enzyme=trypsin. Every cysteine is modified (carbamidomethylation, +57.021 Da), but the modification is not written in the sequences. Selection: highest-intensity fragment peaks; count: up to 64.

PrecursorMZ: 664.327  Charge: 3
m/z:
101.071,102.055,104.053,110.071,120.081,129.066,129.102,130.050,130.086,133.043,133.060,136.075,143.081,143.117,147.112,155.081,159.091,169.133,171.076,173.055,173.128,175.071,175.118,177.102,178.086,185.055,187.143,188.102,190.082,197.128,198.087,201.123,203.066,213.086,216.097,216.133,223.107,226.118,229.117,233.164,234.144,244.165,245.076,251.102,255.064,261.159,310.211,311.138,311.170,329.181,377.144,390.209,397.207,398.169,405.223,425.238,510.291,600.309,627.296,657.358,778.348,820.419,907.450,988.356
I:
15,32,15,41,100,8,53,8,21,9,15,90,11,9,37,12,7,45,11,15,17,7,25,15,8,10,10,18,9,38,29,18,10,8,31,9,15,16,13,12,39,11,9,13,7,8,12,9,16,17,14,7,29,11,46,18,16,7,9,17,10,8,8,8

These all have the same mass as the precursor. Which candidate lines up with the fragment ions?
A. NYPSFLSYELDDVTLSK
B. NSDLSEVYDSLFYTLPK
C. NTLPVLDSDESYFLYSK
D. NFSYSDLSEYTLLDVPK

Best fit: C
Match counts for b and y ions: 2 for A, 2 for B, 9 for C and 2 for D.

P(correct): 99%
Fragment assignments: 102.055: immonium E, 120.081: immonium F, 129.102: y1-H2O, 130.086: y1-NH3, 136.075: immonium Y, 147.112: y1, 188.102: a2, 198.087: b2-H2O, 216.097: b2, 216.133: y2-H2O, 234.144: y2, 310.211: internal LPV, 311.170: b3-H2O, 329.181: b3, 397.207: y3, 398.169: internal SYF, 425.238: internal PVLD, 510.291: y4, 627.296: internal PVLDSD, 657.358: y5, 820.419: y6, 907.450: y7